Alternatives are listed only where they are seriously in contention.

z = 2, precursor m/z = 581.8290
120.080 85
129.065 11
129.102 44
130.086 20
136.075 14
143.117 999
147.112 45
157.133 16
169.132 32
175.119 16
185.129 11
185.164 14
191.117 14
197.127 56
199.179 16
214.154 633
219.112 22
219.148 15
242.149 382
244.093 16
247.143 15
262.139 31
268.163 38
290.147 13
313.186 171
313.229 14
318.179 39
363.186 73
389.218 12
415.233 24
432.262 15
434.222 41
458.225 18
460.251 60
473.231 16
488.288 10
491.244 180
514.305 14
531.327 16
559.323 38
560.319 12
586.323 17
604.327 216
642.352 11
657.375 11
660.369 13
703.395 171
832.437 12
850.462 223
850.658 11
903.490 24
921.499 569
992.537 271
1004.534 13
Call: [Carbamidomethyl]-LAAFVLGATDK [favoured]
Neutral mass: 1161.643 Da
Annotated peaks:
147.112 y1
262.139 y2
363.186 y3
434.222 y4
491.244 y5
604.327 y6
703.395 y7
850.462 y8
921.499 y9
992.537 y10
242.149 b2
313.186 b3
460.251 b4
559.323 b5
129.102 y1-H2O
130.086 y1-NH3
473.231 y5-H2O
903.490 y9-H2O
143.117 a1
214.154 a2
531.327 a5
129.065 int(GA)
191.117 int(AF-CO)
219.112 int(AF)
219.148 int(FV-CO)
247.143 int(FV)
290.147 int(AAF)
318.179 int(AFV)
389.218 int(AAFV)
120.080 immonium F

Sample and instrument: The sample was taken from Caenorhabditis elegans. Experimental condition: material: embryos; treatment: heat stress (26 °C); extract: GFP-Trap immunoprecipitation. Proteolytic enzyme: trypsin. MS/MS on Orbitrap Exploris 480, fragmentation by HCD.